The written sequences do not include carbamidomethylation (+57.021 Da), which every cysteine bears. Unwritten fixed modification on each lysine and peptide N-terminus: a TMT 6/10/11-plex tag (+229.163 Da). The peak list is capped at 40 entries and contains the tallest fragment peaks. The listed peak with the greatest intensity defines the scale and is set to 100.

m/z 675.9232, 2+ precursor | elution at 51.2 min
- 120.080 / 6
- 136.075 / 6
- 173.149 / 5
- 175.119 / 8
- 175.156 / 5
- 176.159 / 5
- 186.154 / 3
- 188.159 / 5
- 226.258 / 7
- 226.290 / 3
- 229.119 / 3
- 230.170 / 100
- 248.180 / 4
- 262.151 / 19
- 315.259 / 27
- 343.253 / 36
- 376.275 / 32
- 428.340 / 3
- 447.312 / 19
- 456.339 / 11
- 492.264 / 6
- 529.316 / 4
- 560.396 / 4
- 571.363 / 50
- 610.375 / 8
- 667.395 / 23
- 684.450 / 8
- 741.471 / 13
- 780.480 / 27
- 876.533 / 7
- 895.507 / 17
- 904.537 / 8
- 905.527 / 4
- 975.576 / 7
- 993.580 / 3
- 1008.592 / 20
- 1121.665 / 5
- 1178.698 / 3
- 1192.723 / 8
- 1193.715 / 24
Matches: {"IIDLGYAK": "99%"}
Mods: only the fixed ones
Molecular formula: C58[13C]8H109N11[15N]2O16
Monoisotopic mass: 1349.8324 Da
Mass error: -0.4 ppm
Explained intensity: 77%
Assigned peaks:
136.075 immonium Y
229.119 internal ID
230.170 cleaved tag
315.259 a1
343.253 b1
376.275 y1
428.340 a2
447.312 y2
456.339 b2
571.363 b3
610.375 y3
667.395 y4
684.450 b4
741.471 b5
780.480 y5
876.533 a6
895.507 y6
904.537 b6
975.576 b7
1008.592 y7

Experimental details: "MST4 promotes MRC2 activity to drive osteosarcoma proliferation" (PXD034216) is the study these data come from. Organism(s): Homo sapiens. Recorded for this sample: strain: SaOS-2; material: osteosarcoma cells; tmt mix: MST4 overexpression and empty vector control, three replicates each. Digestion was done with trypsin. These are HCD spectra acquired on Orbitrap Fusion.